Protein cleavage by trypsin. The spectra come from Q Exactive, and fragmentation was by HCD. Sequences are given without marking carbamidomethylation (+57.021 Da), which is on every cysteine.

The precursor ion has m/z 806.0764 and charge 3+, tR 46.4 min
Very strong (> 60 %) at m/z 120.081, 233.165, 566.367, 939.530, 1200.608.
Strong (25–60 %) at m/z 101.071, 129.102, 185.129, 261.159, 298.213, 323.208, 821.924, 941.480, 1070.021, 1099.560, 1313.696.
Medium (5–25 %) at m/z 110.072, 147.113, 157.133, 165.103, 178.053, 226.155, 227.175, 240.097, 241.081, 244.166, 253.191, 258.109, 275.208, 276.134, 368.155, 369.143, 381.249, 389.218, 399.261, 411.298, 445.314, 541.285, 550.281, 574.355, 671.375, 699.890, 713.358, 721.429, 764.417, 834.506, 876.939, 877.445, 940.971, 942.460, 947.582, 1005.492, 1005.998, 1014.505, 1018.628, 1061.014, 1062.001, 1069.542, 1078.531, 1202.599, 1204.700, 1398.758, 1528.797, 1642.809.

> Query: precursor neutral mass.
Computed: 2415.207 Da. Method: (m/z − 1.00728) × 3.

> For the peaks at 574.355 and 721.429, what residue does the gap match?
Gap: 147.074 | Match: phenylalanine (F) | Residue mass: 147.068

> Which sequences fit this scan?
LFQEQQN(+0.98)EGHGEALLFEGIKK
Assignment confidence: good, 95%

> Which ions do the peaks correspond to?
101.07 is imm Q, 110.07 is imm H, 120.08 is imm F, 129.10 is y1-H2O, 147.11 is y1, 157.13 is int(AL-CO), 185.13 is int(AL), 227.18 is int(LL), 233.17 is a2, 240.10 is int(QE-H2O), 258.11 is int(QE), 261.16 is b2, 275.21 is y2, 276.13 is int(FQ), 298.21 is int(ALL), 389.22 is b3, 445.31 is y4, 574.36 is y5, 671.38 is y12++, 699.89 is y13++, 721.43 is y6, 764.42 is y14++, 821.92 is y15++, 834.51 is y7, 876.94 is y16-H2O++, 877.45 is y16-NH3++, 940.97 is y17-H2O++, 941.48 is y17-NH3++, 947.58 is y8, 1005.49 is y18-H2O++, 1006.00 is y18-NH3++, 1014.51 is y18++, 1018.63 is y9, 1070.02 is y19-NH3++, 1078.53 is y19++, 1204.70 is y11, 1398.76 is y13

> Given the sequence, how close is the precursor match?
Taking 806.0763 as the calculated m/z, the error equals +0.1 ppm.

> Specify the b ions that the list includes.
b2 and b3.

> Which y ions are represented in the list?
y1, y2, y4, y5, y6, y7, y8, y9, y11, y12, y13, y14, y15, y18 and y19.